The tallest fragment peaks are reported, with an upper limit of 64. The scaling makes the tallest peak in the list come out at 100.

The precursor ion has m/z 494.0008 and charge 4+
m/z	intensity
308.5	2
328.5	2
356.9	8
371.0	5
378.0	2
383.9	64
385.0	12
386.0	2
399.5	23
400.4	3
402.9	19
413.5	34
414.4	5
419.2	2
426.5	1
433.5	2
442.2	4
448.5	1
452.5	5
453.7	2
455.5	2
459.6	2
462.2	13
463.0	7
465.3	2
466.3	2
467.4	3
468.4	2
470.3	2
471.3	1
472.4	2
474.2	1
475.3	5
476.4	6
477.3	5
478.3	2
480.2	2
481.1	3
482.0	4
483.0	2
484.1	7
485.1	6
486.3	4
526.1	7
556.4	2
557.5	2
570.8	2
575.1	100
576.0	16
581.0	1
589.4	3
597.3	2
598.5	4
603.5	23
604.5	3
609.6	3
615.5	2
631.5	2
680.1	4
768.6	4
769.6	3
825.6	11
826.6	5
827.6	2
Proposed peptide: no confident match
Observed mass: 1971.974 Da

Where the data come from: This one is from Homo sapiens. Experimental condition: material: carotid atherosclerotic plaque tissue; clinical group: carotid atherosclerosis; method: SDS-PAGE in-gel tryptic digest, label-free LC-MS/MS; fraction: gel band 1. Digestion: trypsin. Fragmentation = CID. Fragments were measured at unit resolution, so match them within 0.5 m/z.